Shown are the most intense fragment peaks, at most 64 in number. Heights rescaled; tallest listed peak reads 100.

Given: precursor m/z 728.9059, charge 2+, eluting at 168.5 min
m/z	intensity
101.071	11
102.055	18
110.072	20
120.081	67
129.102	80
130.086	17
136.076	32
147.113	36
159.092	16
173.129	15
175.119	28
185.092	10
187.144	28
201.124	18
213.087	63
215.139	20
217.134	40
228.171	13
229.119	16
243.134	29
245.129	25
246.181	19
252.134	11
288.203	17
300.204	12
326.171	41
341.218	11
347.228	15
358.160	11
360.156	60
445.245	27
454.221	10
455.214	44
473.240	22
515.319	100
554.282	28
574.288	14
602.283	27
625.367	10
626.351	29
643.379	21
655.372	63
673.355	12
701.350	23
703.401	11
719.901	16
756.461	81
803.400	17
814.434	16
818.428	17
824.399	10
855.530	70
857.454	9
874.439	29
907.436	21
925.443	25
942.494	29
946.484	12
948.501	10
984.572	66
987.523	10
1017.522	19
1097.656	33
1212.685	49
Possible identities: {"FPDLEVIQPATVK": 0.99}
PTMs: none
Elemental formula: C68H109N15O20
Calculated monoisotopic mass: 1455.7973 Da
Mass error: -0.1 ppm
Bond coverage: 11 of 12
Protein match: Kismet, isoform C (kis, B7Z002)
Position in protein: 3937-3949
Protein's organism: Drosophila melanogaster
Fragment ions:
m/z 101.07: imm. Q
m/z 102.06: imm. E
m/z 120.08: imm. F
m/z 129.10: y1-H2O
m/z 130.09: y1-NH3
m/z 147.11: y1
m/z 173.13: internal-TV-CO
m/z 185.09: internal-PD-CO
m/z 201.12: internal-TV
m/z 213.09: internal-PD
m/z 215.14: internal-LE-CO
m/z 217.13: a2
m/z 228.17: y2-H2O
m/z 229.12: internal-DL
m/z 243.13: internal-LE
m/z 245.13: b2
m/z 246.18: y2
m/z 326.17: internal-PDL
m/z 341.22: internal-VIQ
m/z 347.23: y3
m/z 358.16: internal-DLE
m/z 360.16: b3
m/z 445.25: a4
m/z 455.21: internal-PDLE
m/z 473.24: b4
m/z 515.32: y5
m/z 554.28: internal-PDLEV
m/z 574.29: a5
m/z 602.28: b5
m/z 625.37: y6-H2O
m/z 626.35: y6-NH3
m/z 643.38: y6
m/z 655.37: y12^2
m/z 673.36: a6
m/z 701.35: b6
m/z 719.90: p-H2O^2
m/z 756.46: y7
m/z 814.43: b7
m/z 855.53: y8
m/z 942.49: b8
m/z 984.57: y9
m/z 1097.66: y10
m/z 1212.69: y11

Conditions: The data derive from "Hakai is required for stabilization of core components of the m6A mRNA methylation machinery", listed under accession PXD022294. The specimen is from Drosophila melanogaster. Sample conditions: strain: S2R+; material: cells; genotype: control knockdown (lacZ dsRNA). The enzyme used for digestion was trypsin. MS/MS on Q Exactive Plus, fragmentation by HCD.